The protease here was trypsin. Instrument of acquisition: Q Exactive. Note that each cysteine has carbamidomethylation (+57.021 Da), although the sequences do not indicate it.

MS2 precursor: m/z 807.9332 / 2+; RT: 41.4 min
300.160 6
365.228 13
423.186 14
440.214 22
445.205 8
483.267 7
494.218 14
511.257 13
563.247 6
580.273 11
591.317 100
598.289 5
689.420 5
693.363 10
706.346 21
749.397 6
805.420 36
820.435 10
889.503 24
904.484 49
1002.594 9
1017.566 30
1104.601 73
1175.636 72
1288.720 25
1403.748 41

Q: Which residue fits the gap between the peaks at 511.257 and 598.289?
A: Taking the difference yields 87.032, in agreement with serine (S), residue mass 87.032.

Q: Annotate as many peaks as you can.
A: [(423.19, "b4-NH3"), (440.21, "b4"), (511.26, "b5"), (580.27, "b6-H2O"), (591.32, "y5"), (598.29, "b6"), (693.36, "b7-H2O"), (706.35, "y6"), (805.42, "y7"), (904.48, "y8"), (1017.57, "y9"), (1104.60, "y10"), (1175.64, "y11"), (1288.72, "y12"), (1403.75, "y13")]

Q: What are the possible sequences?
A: NPDLASLVVDPEFAK 90%

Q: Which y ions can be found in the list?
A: y5, y6, y7, y8, y9, y10, y11, y12 and y13.